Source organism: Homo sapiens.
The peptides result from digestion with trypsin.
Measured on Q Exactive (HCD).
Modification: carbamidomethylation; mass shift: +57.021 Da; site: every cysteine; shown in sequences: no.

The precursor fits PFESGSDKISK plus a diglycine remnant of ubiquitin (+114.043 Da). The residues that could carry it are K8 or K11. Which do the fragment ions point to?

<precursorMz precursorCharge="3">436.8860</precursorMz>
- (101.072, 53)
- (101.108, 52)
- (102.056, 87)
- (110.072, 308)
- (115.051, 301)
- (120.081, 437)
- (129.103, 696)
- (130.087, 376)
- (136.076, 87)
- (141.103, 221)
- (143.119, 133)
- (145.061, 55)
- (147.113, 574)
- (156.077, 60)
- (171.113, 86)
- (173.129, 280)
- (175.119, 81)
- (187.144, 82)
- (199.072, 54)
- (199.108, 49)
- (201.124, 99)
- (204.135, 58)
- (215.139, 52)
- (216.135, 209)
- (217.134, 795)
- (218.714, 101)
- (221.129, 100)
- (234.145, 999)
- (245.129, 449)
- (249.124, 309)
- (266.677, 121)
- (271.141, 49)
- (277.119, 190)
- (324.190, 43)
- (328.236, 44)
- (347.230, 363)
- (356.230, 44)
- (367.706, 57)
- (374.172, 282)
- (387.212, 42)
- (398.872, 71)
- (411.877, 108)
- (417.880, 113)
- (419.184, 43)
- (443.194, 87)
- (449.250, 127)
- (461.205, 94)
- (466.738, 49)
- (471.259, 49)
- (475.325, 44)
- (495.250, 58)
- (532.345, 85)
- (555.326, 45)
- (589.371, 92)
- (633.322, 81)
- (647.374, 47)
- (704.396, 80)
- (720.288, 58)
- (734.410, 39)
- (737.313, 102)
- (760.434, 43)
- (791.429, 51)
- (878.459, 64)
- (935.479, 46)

The evidence from y1 at 147.113, y2 at 234.145 and y3 at 347.230 fits K8 and not K11. Result: site K8, PFESGSDK(+114.04)ISK.

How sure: 99%
Interpreted peaks:
147.11 y1
234.15 y2
347.23 y3
589.37 y4
704.40 y5
791.43 y6
935.48 y8
245.13 b2
374.17 b3
461.21 b4
720.29 b7
129.10 y1-H2O
130.09 y1-NH3
216.14 y2-H2O
387.21 y6-H2O++
443.19 b4-H2O
217.13 a2
145.06 internal SG
173.13 internal IS-CO
201.12 internal IS
249.12 internal FE-CO
277.12 internal FE
328.24 internal K(+114.04)I-CO
356.23 internal K(+114.04)I
471.26 internal DK(+114.04)I
101.11 immonium K
102.06 immonium E
120.08 immonium F